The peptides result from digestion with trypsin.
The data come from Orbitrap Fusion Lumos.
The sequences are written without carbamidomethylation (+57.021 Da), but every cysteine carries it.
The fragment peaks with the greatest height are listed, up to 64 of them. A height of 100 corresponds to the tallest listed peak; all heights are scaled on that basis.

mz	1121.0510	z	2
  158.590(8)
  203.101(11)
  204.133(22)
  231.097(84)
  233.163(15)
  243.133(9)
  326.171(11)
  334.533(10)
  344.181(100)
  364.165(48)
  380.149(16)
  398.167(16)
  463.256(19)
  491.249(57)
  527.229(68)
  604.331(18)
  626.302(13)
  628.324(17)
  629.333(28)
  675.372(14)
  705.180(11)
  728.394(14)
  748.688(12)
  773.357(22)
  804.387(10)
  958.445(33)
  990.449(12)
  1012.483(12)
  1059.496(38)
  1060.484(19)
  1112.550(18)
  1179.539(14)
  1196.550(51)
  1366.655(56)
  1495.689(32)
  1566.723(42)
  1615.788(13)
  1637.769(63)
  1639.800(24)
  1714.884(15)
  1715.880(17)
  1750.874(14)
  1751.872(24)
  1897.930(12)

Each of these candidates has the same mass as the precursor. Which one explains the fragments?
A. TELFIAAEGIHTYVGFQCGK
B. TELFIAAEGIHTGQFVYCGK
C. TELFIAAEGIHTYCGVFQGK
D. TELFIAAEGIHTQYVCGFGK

Choice B (TELFIAAEGIHTGQFVYCGK). b and y ions that find a matching peak: 16 for A, 21 for B, 15 for C and 15 for D.

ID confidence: 0.99
Fragment assignments:
203.10: a2
204.13: y2
231.10: b2
243.13: int EL
326.17: b3-H2O
344.18: b3
364.17: y3
463.26: a4
491.25: b4
527.23: y4
604.33: b5
626.30: y5
675.37: b6
728.39: b7-H2O
773.36: y6
958.45: y8
1059.50: y9
1112.55: precursor-NH3++
1179.54: y10-NH3
1196.55: y10
1366.66: y12
1495.69: y13
1566.72: y14
1615.79: b15
1637.77: y15
1714.88: b16
1715.88: b16 isotope
1750.87: y16
1751.87: y16 isotope
1897.93: y17